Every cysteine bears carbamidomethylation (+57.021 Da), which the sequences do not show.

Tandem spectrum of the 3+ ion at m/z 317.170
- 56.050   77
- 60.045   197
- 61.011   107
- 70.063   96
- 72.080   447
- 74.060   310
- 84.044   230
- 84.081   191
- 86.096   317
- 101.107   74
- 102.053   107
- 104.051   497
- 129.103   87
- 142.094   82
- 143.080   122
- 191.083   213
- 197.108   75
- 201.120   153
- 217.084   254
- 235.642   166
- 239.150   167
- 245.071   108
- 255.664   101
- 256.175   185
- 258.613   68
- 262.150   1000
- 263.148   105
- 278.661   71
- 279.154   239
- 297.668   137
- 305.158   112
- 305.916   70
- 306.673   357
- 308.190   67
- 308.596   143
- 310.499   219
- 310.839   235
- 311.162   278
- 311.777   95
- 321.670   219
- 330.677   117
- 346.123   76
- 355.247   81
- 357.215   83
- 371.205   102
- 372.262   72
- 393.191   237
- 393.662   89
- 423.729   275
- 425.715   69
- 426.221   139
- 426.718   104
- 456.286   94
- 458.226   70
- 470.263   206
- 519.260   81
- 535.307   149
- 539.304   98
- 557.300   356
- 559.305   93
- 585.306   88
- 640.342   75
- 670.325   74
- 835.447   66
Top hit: VRVDSMSR
Probability: 0.98
Modified residues: none
Molecular formula: C37H68N14O13S
Calculated monoisotopic mass: 948.4811 Da
Explained intensity: 41%
Backbone bonds with an ion: 6 of 7
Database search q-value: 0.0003
Protein: CCT-beta (L484_011662, W9S424)
Position in protein: 311-318
Measured neutral mass: 948.488 Da
Order taken from the database: S7-R8
Explained peaks:
60.045 → imm S
72.080 → imm V
104.051 → imm M
235.642 → b4^2+
239.150 → b2-NH3
256.175 → b2
262.150 → y2
279.154 → b5^2+
311.162 → precursor-H2O^3+
355.247 → b3
371.205 → internal RVD
393.191 → y3
425.715 → y7^2+
470.263 → b4
539.304 → b5-H2O
557.300 → b5
670.325 → b6-H2O

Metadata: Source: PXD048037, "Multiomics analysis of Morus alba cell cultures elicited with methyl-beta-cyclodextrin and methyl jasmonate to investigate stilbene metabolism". The sample was prepared from Morus alba. The sample: material: suspension culture cells; extract: total protein, phenol extraction, tryptic digest. Enzyme used for proteolysis: trypsin. Instrument and fragmentation method: 6550 iFunnel Q-TOF LC/MS, CID.